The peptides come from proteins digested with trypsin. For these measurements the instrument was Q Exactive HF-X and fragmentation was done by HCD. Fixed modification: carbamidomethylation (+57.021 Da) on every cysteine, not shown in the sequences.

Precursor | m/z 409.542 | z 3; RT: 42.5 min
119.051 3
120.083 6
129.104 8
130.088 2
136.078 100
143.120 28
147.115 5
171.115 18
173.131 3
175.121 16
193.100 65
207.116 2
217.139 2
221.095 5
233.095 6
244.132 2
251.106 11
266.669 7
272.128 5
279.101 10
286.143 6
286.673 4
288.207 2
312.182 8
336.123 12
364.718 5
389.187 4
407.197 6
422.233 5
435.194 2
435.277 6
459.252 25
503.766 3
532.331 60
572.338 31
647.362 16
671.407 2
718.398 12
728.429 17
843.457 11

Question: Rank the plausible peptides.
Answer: GYYDGVIFHR, 99%

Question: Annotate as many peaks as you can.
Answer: Imm-Y at 136.078 | a2 at 193.100 | y4 at 572.338 | y3 at 459.252 | y6 at 728.429 | y1 at 175.121 | internal-YDG at 336.123 | internal-YD-CO at 251.106 | y7 at 843.457 | internal-YD at 279.101 | y2 at 312.182 | Imm-F at 120.083 | b2 at 221.095 | internal-DGV at 272.128 | y6++ at 364.718 | y7++ at 422.233 | y4++ at 286.673 | y8++ at 503.766 | y5 at 671.407 | internal-YDGV at 435.194
Likely also present: VADPFLR (2+, m/z 409.24): b2 at 171.115 | b3 at 286.143 | y2 at 288.207 | y3 at 435.277 | y4 at 532.331 | y5 at 647.362 | y6 at 718.398